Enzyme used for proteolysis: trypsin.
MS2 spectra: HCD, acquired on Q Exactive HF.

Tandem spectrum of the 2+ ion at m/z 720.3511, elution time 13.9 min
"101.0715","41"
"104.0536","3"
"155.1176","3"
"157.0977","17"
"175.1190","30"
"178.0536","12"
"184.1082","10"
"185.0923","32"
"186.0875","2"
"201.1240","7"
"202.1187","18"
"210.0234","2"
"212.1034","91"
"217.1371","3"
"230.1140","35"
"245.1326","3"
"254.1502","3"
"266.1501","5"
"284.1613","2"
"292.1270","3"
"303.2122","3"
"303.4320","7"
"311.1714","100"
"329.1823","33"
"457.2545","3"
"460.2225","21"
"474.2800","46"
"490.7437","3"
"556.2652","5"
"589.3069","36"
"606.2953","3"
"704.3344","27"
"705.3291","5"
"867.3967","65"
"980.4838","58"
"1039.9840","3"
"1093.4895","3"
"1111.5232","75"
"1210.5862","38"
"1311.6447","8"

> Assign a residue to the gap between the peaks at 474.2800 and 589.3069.
With a residue mass of 115.0269, aspartate (D) matches the gap of 115.0269.

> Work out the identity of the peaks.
{"175.1190": "y_1", "303.2122": "y_2", "474.2800": "y_4", "589.3069": "y_5", "704.3344": "y_6", "867.3967": "y_7", "980.4838": "y_8", "490.7437": "y_8++", "1111.5232": "y_9", "556.2652": "y_9++", "1210.5862": "y_10", "1311.6447": "y_11", "230.1140": "b_2", "329.1823": "b_3", "460.2225": "b_4", "457.2545": "y_4-NH3", "212.1034": "b_2-H2O", "311.1714": "b_3-H2O", "101.0715": "a_1", "202.1187": "a_2", "201.1240": "internal-TV", "217.1371": "internal-ML-CO", "245.1326": "internal-ML", "104.0536": "M immonium"}

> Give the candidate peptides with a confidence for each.
1) [Carbamidomethyl]-ATVMLYDDGNKR: 85%